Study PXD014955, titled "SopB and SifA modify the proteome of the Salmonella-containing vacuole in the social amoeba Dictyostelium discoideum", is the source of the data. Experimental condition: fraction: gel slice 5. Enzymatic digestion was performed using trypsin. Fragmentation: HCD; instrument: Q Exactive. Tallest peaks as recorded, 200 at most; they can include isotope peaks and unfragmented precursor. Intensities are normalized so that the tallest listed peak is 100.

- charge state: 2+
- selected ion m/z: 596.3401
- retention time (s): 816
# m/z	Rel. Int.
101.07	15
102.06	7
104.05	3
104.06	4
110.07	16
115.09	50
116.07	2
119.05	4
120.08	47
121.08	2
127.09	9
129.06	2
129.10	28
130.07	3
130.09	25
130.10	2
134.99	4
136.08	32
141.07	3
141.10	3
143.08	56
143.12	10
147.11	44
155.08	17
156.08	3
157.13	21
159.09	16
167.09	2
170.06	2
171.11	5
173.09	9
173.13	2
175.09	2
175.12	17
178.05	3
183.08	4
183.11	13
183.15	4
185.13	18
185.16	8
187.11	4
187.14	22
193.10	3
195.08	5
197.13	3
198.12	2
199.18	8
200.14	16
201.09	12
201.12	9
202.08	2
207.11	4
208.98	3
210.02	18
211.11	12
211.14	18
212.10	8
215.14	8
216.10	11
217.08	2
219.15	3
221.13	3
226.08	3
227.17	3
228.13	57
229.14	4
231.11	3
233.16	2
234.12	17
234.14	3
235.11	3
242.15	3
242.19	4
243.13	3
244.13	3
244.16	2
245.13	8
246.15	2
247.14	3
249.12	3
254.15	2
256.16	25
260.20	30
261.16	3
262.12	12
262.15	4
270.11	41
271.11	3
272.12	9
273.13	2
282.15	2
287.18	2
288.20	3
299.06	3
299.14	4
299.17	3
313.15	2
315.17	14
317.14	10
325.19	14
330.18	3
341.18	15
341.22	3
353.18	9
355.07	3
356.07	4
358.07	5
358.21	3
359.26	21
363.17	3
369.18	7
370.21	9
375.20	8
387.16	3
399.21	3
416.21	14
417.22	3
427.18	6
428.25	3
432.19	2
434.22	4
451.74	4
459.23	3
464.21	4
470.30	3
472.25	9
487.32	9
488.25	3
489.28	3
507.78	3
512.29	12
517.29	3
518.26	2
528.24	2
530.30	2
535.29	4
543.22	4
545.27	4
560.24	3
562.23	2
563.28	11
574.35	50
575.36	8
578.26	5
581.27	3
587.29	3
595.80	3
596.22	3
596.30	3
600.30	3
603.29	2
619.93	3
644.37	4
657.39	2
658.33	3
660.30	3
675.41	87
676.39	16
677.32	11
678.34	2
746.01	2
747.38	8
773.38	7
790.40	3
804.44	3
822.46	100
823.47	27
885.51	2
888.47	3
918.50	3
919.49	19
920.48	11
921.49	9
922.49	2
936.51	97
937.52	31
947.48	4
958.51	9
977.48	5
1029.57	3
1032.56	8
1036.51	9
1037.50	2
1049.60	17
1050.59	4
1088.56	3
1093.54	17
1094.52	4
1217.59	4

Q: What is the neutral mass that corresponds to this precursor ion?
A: Evaluating 2 × (m/z − 1.00728) gives 1190.666 Da.

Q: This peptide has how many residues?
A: It has 11 residues.

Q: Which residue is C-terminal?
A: K = lysine.

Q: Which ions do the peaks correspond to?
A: 147.11 -> y1 | 260.20 -> y2 | 359.26 -> y3 | 487.32 -> y4 | 574.35 -> y5 | 675.41 -> y6 | 822.46 -> y7 | 936.51 -> y8 | 1049.60 -> y9 | 143.08 -> b2 | 256.16 -> b3 | 370.21 -> b4 | 129.10 -> y1-H2O | 130.09 -> y1-NH3 | 242.19 -> y2-H2O | 470.30 -> y4-NH3 | 657.39 -> y6-H2O | 918.50 -> y8-H2O | 919.49 -> y8-NH3 | 353.18 -> b4-NH3 | 115.09 -> a2 | 157.13 -> int. AL-CO | 185.13 -> int. AL | 200.14 -> int. LN-CO | 216.10 -> int. SQ | 221.13 -> int. FT-CO | 228.13 -> int. LN | 231.11 -> int. FT-H2O | 234.12 -> int. NF-CO | 249.12 -> int. FT | 262.12 -> int. NF | 299.14 -> int. TSQ-H2O | 299.17 -> int. ALN | 315.17 -> int. SQV | 317.14 -> int. TSQ | 341.22 -> int. QVI | 363.17 -> int. NFT | 375.20 -> int. LNF | 416.21 -> int. TSQV | 428.25 -> int. SQVI | 464.21 -> int. FTSQ | 101.07 -> immonium Q | 120.08 -> immonium F | 121.08 -> immonium F M+1 | 130.10 -> y1-H2O M+1 | 229.14 -> int. LN M+1 | 575.36 -> y5 M+1 | 823.47 -> y7 M+1 | 937.52 -> y8 M+1

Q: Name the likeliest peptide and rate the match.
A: AALNFTSQVIK
Certainty: 0.99

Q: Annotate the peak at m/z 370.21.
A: m/z 370.21 is b4: the first 4 residues (AALN), charge 1+.

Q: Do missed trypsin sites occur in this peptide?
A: Count: 0.

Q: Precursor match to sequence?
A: The theoretical m/z is 596.3402, which gives an error of -0.2 ppm.

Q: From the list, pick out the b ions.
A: b2, b3 and b4.